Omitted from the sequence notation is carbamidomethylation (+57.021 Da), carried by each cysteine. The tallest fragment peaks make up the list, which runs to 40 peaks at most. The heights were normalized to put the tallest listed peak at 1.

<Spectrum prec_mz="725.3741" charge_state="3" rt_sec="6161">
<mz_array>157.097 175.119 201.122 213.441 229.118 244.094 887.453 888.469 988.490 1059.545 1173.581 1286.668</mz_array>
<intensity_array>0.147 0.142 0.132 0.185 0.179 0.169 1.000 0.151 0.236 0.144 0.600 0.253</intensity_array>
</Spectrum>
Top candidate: GVLDAPSTFINATPHMTFVR [90%]
Formula: C98H152N26O28S
Monoisotopic mass: 2173.0990 Da
Error: +0.7 ppm
Bonds covered: 7 of 19
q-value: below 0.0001
Residues the ladder does not order: G1-V2, L3-F9, P14-V19
Identified fragments: b2 at 157.10; y1 at 175.12; internal LD-CO at 201.12; internal LD at 229.12; y7 at 887.45; y8 at 988.49; y9 at 1059.55; y10 at 1173.58; y11 at 1286.67

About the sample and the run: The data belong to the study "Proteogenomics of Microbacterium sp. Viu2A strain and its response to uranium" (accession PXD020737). Species sampled: Microbacterium sp. Conditions of this sample: strain: Viu2A. Proteolysis was carried out with trypsin. Acquisition instrument: Q Exactive HF.